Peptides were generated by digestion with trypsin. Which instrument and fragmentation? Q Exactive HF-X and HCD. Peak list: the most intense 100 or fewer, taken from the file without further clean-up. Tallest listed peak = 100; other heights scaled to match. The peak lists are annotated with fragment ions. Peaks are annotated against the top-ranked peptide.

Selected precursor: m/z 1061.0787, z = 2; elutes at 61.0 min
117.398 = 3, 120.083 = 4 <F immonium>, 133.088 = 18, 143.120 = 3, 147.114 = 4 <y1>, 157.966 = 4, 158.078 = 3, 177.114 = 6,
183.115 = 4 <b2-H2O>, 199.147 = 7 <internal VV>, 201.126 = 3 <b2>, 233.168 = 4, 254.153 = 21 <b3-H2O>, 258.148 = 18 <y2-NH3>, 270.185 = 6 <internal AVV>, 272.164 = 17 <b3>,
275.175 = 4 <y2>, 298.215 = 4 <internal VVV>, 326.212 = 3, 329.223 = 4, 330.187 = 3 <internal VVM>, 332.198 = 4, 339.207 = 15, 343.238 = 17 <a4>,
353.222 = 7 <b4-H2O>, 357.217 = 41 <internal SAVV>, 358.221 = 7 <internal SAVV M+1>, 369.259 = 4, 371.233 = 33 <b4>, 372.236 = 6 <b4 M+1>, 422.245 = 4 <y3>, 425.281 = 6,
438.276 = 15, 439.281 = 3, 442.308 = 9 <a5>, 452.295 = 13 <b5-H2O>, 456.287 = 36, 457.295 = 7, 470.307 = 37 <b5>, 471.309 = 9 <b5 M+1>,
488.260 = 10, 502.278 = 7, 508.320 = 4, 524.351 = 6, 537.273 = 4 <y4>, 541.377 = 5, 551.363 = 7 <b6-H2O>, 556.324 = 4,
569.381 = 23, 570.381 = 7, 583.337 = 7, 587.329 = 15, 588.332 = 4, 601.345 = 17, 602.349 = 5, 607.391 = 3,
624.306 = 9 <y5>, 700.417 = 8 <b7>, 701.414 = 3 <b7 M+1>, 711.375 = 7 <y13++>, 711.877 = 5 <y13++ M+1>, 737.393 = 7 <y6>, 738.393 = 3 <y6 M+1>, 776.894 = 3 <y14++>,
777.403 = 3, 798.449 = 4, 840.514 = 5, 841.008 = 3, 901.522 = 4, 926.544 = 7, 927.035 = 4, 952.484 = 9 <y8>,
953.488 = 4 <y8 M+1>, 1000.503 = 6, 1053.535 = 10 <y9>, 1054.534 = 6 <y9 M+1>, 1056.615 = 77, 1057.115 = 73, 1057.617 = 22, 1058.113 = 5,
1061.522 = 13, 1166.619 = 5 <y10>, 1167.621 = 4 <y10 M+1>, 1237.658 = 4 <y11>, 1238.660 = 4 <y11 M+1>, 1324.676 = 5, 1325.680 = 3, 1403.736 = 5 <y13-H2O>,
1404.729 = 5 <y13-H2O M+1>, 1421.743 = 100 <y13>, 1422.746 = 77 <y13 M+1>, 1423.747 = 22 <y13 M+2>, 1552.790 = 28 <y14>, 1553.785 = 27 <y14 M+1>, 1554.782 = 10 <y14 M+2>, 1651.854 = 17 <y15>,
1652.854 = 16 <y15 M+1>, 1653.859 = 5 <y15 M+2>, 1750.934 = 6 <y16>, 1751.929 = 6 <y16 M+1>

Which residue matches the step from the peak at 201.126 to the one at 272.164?
Taking the difference yields 71.038, in agreement with alanine (A), residue mass 71.037.

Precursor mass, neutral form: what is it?
The value is 2120.143 Da, the product of (m/z − 1.00728) and 2.

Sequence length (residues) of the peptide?
The peptide is 20 residues long.

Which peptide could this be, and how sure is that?
ISAVVVMPSALTSQLSDFQK
Confidence: 99%
Not ruled out: none close